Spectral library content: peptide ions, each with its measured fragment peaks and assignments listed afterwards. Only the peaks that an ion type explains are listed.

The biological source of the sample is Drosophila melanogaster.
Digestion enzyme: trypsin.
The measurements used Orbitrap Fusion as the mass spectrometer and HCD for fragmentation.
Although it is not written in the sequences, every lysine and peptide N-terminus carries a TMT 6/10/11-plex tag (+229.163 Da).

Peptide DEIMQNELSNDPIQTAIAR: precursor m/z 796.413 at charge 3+
175.119 / 16% y1+, 230.170 / 84% whole tag, 246.156 / 11% y2+, 345.196 / 13% b1+, 430.274 / 7% y4+, 474.239 / 35% b2+, 531.324 / 16% y5+, 559.327 / 10% a3+,
587.323 / 70% b3+, 659.382 / 24% y6+, 690.369 / 6% a4+, 718.363 / 54% b4+, 772.468 / 10% y7+, 818.427 / 8% a5+, 846.421 / 42% b5+, 869.519 / 100% y8+,
960.464 / 20% b6+, 984.546 / 10% y9+, 1061.509 / 6% a7+, 1089.499 / 21% b7+, 1098.588 / 12% y10+, 1185.620 / 24% y11+, 1298.704 / 8% y12+
Confidence in the match: 0.90

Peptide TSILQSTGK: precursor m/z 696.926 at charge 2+
159.076 / 2% internal-TG, 173.128 / 2% internal-SI-CO, 201.123 / 2% internal-SI, 230.169 / 100% whole tag, 242.149 / 3% internal-LQ, 303.222 / 14% a1+, 331.217 / 27% b1+, 376.274 / 26% y1+,
390.254 / 8% a2+, 400.238 / 7% b2-H2O+, 418.249 / 51% b2+, 433.296 / 35% y2+, 503.337 / 28% a3+, 513.322 / 9% b3-H2O+, 531.332 / 51% b3+, 534.343 / 26% y3+,
603.364 / 2% y4-H2O+, 616.421 / 6% a4+, 621.375 / 54% y4+, 644.416 / 43% b4+, 687.919 / 17% prec-H2O++, 731.424 / 6% y5-H2O+, 732.406 / 13% y5-NH3+, 744.479 / 9% a5+,
749.433 / 39% y5+, 772.474 / 37% b5+, 831.514 / 3% a6+, 841.496 / 3% b6-H2O+, 859.507 / 14% b6+, 862.517 / 46% y6+, 932.560 / 4% a7+, 942.544 / 4% b7-H2O+,
960.554 / 6% b7+, 975.601 / 14% y7+, 1017.576 / 5% b8+, 1044.621 / 2% y8-H2O+, 1062.632 / 24% y8+
Confidence in the match: 0.99

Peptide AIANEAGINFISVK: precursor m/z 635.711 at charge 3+
120.081 / 15% F immonium, 143.118 / 8% internal-GI-CO, 171.113 / 4% internal-GI, 201.123 / 2% internal-IS, 228.134 / 5% internal-IN, 230.170 / 17% whole tag, 234.123 / 12% internal-NF-CO, 244.092 / 2% internal-NE,
262.118 / 8% internal-NF, 273.212 / 2% a1+, 285.155 / 4% internal-GIN, 300.189 / 1% internal-ISV, 301.207 / 9% b1+, 359.248 / 1% y1-NH3+, 375.202 / 4% internal-INF, 376.275 / 50% y1+,
386.296 / 3% a2+, 414.290 / 17% b2+, 432.223 / 2% internal-GINF, 475.343 / 25% y2+, 485.327 / 16% b3+, 544.365 / 3% y3-H2O+, 562.375 / 100% y3+, 571.375 / 2% a4+,
599.370 / 24% b4+, 657.449 / 1% y4-H2O+, 675.459 / 38% y4+, 700.418 / 8% a5+, 711.385 / 1% b5-NH3+, 728.413 / 39% b5+, 771.454 / 3% a6+, 781.439 / 1% b6-H2O+,
799.450 / 28% b6+, 822.527 / 11% y5+, 828.476 / 2% a7+, 838.461 / 5% b7-H2O+, 856.471 / 92% b7+, 919.542 / 2% y6-NH3+, 936.570 / 10% y6+, 941.560 / 4% a8+,
969.555 / 12% b8+, 1066.572 / 1% b9-NH3+, 1067.575 / 1% b9-NH3+ isotope, 1083.597 / 13% b9+, 1230.666 / 1% b10+, 1231.670 / 2% b10+ isotope
Confidence in the match: 0.99

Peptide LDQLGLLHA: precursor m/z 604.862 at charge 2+
143.118 / 1% internal-LG-CO, 171.112 / 1% internal-LG, 209.103 / 18% y2-H2O+, 223.155 / 5% internal-LH-CO, 227.113 / 80% y2+, 230.170 / 34% whole tag, 251.149 / 13% internal-LH, 315.258 / 10% a1+,
322.186 / 2% y3-H2O+, 340.197 / 6% y3+, 343.253 / 18% b1+, 458.280 / 35% b2+, 510.302 / 1% y5+, 558.344 / 6% a3+, 586.338 / 39% b3+, 671.427 / 8% a4+,
699.422 / 22% b4+, 728.448 / 2% a5+, 756.443 / 100% b5+, 841.532 / 34% a6+, 869.527 / 76% b6+, 954.616 / 6% a7+, 982.611 / 25% b7+
Confidence in the match: 0.99

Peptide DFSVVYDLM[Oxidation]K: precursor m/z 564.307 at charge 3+
120.080 / 2% F immonium, 136.075 / 43% Y immonium, 201.123 / 8% internal-DL-CO, 229.117 / 2% internal-DL, 230.160 / 7% y2-CH4SO++, 230.169 / 18% whole tag, 235.143 / 4% internal-VY-CO, 251.102 / 2% internal-YD-CO,
262.159 / 3% y2++, 263.138 / 2% internal-VY, 279.097 / 10% internal-YD, 286.701 / 4% y3-CH4SO++, 318.700 / 5% y3++, 345.196 / 9% b1+, 376.274 / 47% y1+, 378.165 / 4% internal-VYD,
459.311 / 42% y2-CH4SO+, 464.269 / 4% a2+, 492.264 / 11% b2+, 505.298 / 2% y2-H2O+, 523.309 / 34% y2+, 551.301 / 6% a3+, 561.285 / 17% b3-H2O+, 572.395 / 21% y3-CH4SO+,
579.296 / 58% b3+, 636.393 / 11% y3+, 650.369 / 27% a4+, 660.353 / 14% b4-H2O+, 678.364 / 100% b4+, 687.422 / 26% y4-CH4SO+, 733.408 / 1% y4-H2O+, 749.438 / 6% a5+,
751.419 / 11% y4+, 777.432 / 53% b5+, 850.485 / 15% y5-CH4SO+, 896.473 / 2% y5-H2O+, 914.481 / 5% y5+, 940.492 / 3% b6+, 1055.521 / 22% b7+
Confidence in the match: 0.99

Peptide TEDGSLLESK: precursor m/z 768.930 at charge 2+
230.170 / 100% whole tag, 303.222 / 9% a1+, 331.217 / 17% b1+, 376.275 / 28% y1+, 432.265 / 7% a2+, 460.260 / 17% b2+, 463.307 / 42% y2+, 574.339 / 3% y3-H2O+,
575.287 / 66% b3+, 592.350 / 24% y3+, 632.308 / 8% b4+, 691.345 / 9% a5+, 701.330 / 4% b5-H2O+, 705.435 / 19% y4+, 719.340 / 26% b5+, 759.924 / 10% prec-H2O++,
760.426 / 18% prec-H2O++ isotope, 804.429 / 11% a6+, 814.414 / 5% b6-H2O+, 818.518 / 9% y5+, 832.424 / 27% b6+, 905.549 / 5% y6+, 945.509 / 18% b7+, 962.571 / 32% y7+,
1046.556 / 3% a8+, 1074.551 / 17% b8+, 1077.599 / 7% y8+, 1161.583 / 4% b9+, 1206.640 / 5% y9+, 1207.643 / 6% y9+ isotope
Confidence in the match: 0.99